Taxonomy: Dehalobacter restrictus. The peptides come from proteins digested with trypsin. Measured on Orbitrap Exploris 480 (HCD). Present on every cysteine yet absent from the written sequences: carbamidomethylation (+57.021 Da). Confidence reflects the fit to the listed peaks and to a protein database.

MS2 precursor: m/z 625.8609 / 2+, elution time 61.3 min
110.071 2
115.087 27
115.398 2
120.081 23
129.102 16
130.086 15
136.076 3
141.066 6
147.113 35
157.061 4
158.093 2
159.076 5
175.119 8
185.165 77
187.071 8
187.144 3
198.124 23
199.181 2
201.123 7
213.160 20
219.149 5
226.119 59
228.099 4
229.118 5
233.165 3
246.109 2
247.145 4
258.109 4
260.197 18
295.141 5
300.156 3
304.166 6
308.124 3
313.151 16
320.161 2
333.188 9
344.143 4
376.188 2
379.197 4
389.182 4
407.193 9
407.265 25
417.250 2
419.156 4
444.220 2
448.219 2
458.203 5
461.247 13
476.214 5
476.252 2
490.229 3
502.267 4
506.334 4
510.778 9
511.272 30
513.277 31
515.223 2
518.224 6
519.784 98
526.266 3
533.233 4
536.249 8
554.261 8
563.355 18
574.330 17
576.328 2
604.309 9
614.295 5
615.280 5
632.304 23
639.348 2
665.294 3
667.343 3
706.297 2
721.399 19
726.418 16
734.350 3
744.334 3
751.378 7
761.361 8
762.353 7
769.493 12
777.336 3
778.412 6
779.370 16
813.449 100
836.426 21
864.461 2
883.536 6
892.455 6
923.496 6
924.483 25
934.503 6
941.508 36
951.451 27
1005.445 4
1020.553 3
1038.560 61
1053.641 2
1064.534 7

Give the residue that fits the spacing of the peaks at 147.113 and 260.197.
The separation is 113.084, consistent with leucine or isoleucine (L/I) at residue mass 113.084.

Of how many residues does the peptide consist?
11 residues long.

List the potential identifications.
VLPQSYGVFIK 0.99

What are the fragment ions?
147.113: y1; 260.197: y2; 407.265: y3; 506.334: y4; 563.355: y5; 726.418: y6; 813.449: y7; 941.508: y8; 1038.560: y9; 519.784: y9++; 576.328: y10++; 213.160: b2; 129.102: y1-H2O; 130.086: y1-NH3; 923.496: y8-H2O; 924.483: y8-NH3; 1020.553: y9-H2O; 510.778: y9-H2O++; 511.272: y9-NH3++; 185.165: a2; 198.124: int. PQ-CO; 219.149: int. VF-CO; 226.119: int. PQ; 247.145: int. VF; 295.141: int. PQS-H2O; 304.166: int. GVF; 308.124: int. SYG; 313.151: int. PQS; 320.161: int. YGV; 407.193: int. SYGV; 417.250: int. GVFI; 476.214: int. PQSY; 533.233: int. PQSYG; 632.304: int. PQSYGV; 120.081: immonium F; 136.076: immonium Y
Probably mixed in: ADLDDFIQSAR (2+, m/z 625.80): 175.119: y1; 187.071: b2; 300.156: b3; 333.188: y3; 461.247: y4; 574.330: y5; 721.399: y6; 836.426: y7; 951.451: y8; 1005.445: b9; 1064.534: y9